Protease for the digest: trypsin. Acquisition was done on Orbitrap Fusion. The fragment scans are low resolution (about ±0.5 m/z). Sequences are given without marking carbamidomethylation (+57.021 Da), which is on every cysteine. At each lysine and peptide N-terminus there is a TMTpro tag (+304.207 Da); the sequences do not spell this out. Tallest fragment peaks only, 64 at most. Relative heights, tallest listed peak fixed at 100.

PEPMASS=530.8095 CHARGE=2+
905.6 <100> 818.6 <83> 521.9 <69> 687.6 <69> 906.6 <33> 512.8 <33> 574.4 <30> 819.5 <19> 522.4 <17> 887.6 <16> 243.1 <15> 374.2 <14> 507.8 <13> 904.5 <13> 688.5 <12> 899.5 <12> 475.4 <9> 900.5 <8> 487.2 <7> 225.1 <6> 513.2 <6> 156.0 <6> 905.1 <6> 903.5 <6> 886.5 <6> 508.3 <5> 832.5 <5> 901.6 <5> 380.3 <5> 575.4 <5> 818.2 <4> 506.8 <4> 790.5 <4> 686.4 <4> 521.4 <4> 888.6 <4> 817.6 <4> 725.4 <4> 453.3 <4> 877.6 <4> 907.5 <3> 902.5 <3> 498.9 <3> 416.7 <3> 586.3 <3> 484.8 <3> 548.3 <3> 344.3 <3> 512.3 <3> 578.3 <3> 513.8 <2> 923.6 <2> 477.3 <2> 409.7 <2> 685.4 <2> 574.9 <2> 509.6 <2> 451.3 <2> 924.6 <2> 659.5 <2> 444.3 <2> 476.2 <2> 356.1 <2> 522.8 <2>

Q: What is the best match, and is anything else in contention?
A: {"AVVLMSH": "99%"}

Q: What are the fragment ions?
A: y1 = 156.0, y2 = 243.1, y3 = 374.2, y4 = 487.2, y5 = 586.3, b2 = 475.4, b3 = 574.4, b4 = 687.6, b5 = 818.6, b6 = 905.6, y2-H2O = 225.1, b6-H2O = 887.6, a5 = 790.5, a6 = 877.6, parent-H2O++ = 521.9, b2 13C = 476.2, b4 13C = 688.5, b5 13C = 819.5, b6-H2O 13C = 888.6, b6 13C = 906.6